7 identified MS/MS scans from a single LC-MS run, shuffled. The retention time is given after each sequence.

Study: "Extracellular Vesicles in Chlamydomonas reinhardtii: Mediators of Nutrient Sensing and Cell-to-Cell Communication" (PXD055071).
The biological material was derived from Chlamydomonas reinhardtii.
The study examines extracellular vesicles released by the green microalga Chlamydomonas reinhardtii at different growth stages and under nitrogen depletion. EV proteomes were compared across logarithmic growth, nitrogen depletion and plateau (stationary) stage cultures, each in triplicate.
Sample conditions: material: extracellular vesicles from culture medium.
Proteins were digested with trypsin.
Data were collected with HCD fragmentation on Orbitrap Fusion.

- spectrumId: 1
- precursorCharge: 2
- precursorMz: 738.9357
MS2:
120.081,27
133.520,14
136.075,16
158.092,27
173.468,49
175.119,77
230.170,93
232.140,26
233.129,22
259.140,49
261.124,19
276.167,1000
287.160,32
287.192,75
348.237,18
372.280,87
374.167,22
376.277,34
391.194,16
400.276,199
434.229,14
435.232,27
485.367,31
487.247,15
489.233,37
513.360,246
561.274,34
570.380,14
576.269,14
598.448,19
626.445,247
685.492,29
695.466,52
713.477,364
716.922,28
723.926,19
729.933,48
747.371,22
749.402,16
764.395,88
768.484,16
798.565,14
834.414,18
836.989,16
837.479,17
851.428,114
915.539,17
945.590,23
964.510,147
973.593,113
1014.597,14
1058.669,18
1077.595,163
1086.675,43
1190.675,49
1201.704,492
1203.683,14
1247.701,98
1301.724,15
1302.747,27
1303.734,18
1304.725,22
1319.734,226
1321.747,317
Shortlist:
#1 (+229.16)-GIILSPYLDTR, secure, 99%
Labelled peaks: 136.075: imm Y | 158.092: y1-NH3 | 175.119: y1 | 230.170: intact tag | 233.129: internal PY-CO | 259.140: y2-NH3 | 261.124: internal PY | 276.167: y2 | 287.192: b1 | 372.280: a2 | 374.167: y3-NH3 | 391.194: y3 | 400.276: b2 | 485.367: a3 | 487.247: y4-NH3 | 489.233: internal PYLD | 513.360: b3 | 598.448: a4 | 626.445: b4 | 695.466: b5-H2O | 713.477: b5 | 729.933: parent-H2O^2 | 747.371: y6-NH3 | 764.395: y6 | 851.428: y7 | 964.510: y8 | 973.593: b7 | 1077.595: y9 | 1086.675: b8 | 1190.675: y10 | 1201.704: b9 | 1302.747: b10
RT: 29.5 min

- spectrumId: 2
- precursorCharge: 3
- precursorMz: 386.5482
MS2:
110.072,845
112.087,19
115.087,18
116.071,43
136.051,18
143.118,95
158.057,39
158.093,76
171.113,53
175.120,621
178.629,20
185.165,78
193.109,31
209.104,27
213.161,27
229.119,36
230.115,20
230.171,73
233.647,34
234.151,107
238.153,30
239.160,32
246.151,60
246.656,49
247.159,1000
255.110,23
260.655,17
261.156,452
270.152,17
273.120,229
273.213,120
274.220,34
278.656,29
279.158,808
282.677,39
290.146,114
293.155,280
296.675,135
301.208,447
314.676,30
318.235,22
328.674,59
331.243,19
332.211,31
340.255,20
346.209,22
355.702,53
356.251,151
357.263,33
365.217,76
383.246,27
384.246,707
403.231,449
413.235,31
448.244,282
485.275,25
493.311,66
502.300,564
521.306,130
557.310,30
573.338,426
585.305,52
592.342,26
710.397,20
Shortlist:
#1 (+229.16)-AM(+15.99)HAVIDR, secure, 99%
Labelled peaks: 110.072: imm H | 112.087: imm R-NH3 | 143.118: internal AV-CO | 158.093: y1-NH3 | 171.113: internal AV | 175.120: y1 | 185.165: internal VI-CO | 209.104: internal HA | 213.161: internal VI | 229.119: internal ID | 230.171: intact tag | 273.120: y2-NH3 | 273.213: a1 | 278.656: y5-NH3^2 | 290.146: y2 | 293.155: b3^2 | 301.208: b1 | 328.674: b4^2 | 355.702: y6^2 | 365.217: parent-CH4SO^3 | 384.246: b2-CH4SO | 403.231: y3 | 448.244: b2 | 485.275: y4-NH3 | 502.300: y4 | 521.306: b3-CH4SO | 557.310: a3 | 573.338: y5 | 585.305: b3 | 592.342: b4-CH4SO | 710.397: y6
RT: 6.1 min

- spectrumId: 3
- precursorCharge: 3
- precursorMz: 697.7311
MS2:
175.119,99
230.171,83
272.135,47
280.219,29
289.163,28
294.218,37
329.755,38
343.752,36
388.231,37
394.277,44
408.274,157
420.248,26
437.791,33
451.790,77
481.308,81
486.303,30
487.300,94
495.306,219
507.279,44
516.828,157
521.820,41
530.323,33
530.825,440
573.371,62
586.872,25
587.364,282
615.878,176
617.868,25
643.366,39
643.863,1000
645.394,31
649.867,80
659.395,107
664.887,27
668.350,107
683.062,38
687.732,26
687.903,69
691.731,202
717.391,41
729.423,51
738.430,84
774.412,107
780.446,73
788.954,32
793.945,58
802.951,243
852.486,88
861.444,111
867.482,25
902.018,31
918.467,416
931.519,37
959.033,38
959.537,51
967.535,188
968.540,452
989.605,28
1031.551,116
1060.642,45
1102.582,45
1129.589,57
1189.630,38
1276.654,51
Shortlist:
#1 (+229.16)-K(+229.16)VESSALGSGTEVVNR, secure, 99%
Labelled peaks: 175.119: y1 | 230.171: intact tag | 272.135: y2-NH3 | 289.163: y2 | 294.218: b1^2 | 343.752: b2^2 | 388.231: y3 | 408.274: b3^2 | 451.790: b4^2 | 486.303: b5-H2O^2 | 487.300: y4 | 495.306: b5^2 | 507.279: y10-H2O^2 | 521.820: b6-H2O^2 | 530.825: b6^2 | 587.364: b7^2 | 615.878: b8^2 | 659.395: b9^2 | 687.903: b10^2 | 691.731: parent-H2O^3 | 717.391: y6 | 729.423: b11-H2O^2 | 738.430: b11^2 | 774.412: y7 | 793.945: b12-H2O^2 | 802.951: b12^2 | 852.486: b13^2 | 861.444: y8 | 902.018: b14^2 | 918.467: y9 | 959.033: b15^2 | 959.537: b15^2 isotope | 989.605: b5 | 1031.551: y10 | 1060.642: b6 | 1102.582: y11 | 1189.630: y12 | 1276.654: y13
RT: 14.7 min

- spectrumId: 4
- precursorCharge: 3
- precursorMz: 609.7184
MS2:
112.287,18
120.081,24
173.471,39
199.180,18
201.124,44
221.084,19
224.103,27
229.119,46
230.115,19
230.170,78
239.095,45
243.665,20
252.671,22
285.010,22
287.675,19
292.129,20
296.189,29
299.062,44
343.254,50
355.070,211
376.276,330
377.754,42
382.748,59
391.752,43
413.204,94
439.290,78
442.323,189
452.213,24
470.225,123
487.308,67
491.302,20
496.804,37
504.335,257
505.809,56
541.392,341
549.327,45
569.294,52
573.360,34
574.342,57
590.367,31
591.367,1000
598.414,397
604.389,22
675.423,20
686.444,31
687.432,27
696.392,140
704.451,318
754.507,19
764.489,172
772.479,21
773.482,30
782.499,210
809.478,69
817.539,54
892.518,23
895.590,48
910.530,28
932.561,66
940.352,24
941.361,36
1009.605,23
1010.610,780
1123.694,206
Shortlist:
#1 (+229.16)-LVVGPSLDLLSQK(+229.16), secure, 99%
Labelled peaks: 201.124: internal SL | 229.119: internal LD | 230.170: intact tag | 252.671: y2^2 | 287.675: y3-NH3^2 | 296.189: y3^2 | 343.254: b1 | 376.276: y1 | 413.204: internal PSLD | 442.323: b2 | 487.308: y2-NH3 | 504.335: y2 | 541.392: b3 | 573.360: y3-H2O | 574.342: y3-NH3 | 591.367: y3 | 598.414: b4 | 686.444: y4-H2O | 687.432: y4-NH3 | 704.451: y4 | 754.507: a6 | 764.489: b6-H2O | 782.499: b6 | 817.539: y5 | 895.590: b7 | 932.561: y6 | 1010.610: b8 | 1123.694: b9
RT: 34.4 min

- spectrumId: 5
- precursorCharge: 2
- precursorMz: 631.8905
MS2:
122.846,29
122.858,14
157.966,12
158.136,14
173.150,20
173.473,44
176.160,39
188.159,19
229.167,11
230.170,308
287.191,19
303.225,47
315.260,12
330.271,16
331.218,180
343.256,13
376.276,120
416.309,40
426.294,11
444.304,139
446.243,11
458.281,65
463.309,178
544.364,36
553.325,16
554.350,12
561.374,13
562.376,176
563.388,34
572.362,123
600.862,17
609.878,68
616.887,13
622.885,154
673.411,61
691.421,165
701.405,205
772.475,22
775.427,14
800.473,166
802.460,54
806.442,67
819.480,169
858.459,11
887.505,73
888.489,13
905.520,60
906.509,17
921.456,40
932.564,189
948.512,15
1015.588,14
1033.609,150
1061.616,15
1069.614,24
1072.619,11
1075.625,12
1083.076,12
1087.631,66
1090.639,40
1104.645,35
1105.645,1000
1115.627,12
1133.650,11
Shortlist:
#1 (+229.16)-TLQEVSK(+229.16), secure, 99%
Labelled peaks: 230.170: intact tag | 303.225: a1 | 331.218: b1 | 376.276: y1 | 416.309: a2 | 426.294: b2-H2O | 444.304: b2 | 463.309: y2 | 544.364: a3 | 554.350: b3-H2O | 562.376: y3 | 572.362: b3 | 622.885: parent-H2O^2 | 673.411: y4-H2O | 691.421: y4 | 701.405: b4 | 772.475: a5 | 800.473: b5 | 802.460: y5-NH3 | 819.480: y5 | 887.505: b6 | 932.564: y6
RT: 14.3 min

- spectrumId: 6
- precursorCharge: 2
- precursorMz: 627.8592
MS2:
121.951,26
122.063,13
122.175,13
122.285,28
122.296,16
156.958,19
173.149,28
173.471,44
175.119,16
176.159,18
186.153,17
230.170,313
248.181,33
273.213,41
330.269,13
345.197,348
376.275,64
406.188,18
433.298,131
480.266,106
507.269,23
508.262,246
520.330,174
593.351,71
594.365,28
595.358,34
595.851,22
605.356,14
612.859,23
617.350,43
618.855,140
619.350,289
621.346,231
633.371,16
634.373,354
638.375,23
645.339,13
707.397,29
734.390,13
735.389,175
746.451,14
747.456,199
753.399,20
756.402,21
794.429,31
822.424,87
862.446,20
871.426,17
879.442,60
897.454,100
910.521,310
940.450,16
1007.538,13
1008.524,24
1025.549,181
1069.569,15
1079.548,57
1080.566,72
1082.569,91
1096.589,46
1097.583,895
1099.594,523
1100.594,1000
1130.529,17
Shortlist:
#1 (+229.16)-DYLNSGK(+229.16), secure, 99%
Labelled peaks: 230.170: intact tag | 345.197: b1 | 376.275: y1 | 433.298: y2 | 480.266: a2 | 508.262: b2 | 520.330: y3 | 593.351: a3 | 617.350: y4-NH3 | 618.855: parent-H2O^2 | 619.350: parent-NH3^2 | 621.346: b3 | 634.373: y4 | 707.397: a4 | 735.389: b4 | 747.456: y5 | 794.429: a5 | 822.424: b5 | 879.442: b6 | 910.521: y6
RT: 13.7 min

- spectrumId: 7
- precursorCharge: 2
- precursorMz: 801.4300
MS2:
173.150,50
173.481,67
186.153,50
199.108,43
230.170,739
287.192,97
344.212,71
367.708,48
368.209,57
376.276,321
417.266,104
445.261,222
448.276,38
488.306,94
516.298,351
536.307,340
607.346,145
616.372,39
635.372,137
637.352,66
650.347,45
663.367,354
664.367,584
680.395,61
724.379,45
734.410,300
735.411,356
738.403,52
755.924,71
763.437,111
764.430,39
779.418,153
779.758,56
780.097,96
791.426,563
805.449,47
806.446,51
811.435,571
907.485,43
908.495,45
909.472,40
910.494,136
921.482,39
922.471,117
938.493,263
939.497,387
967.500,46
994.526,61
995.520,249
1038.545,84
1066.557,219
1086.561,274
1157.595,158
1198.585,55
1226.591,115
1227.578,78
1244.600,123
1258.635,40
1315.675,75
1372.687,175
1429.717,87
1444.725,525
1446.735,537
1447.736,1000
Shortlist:
#1 (+229.16)-GGTAFQFGAC(+57.02)K(+229.16), secure, 99%
Labelled peaks: 230.170: intact tag | 287.192: b1 | 344.212: b2 | 376.276: y1 | 417.266: a3 | 445.261: b3 | 488.306: a4 | 516.298: b4 | 536.307: y2 | 607.346: y3 | 635.372: a5 | 663.367: b5 | 664.367: y4 | 791.426: b6 | 811.435: y5 | 910.494: a7 | 921.482: b7-NH3 | 922.471: y6-NH3 | 938.493: b7 | 939.497: y6 | 995.520: b8 | 1066.557: b9 | 1086.561: y7 | 1157.595: y8 | 1198.585: a10 | 1226.591: b10 | 1258.635: y9 | 1315.675: y10
RT: 21.7 min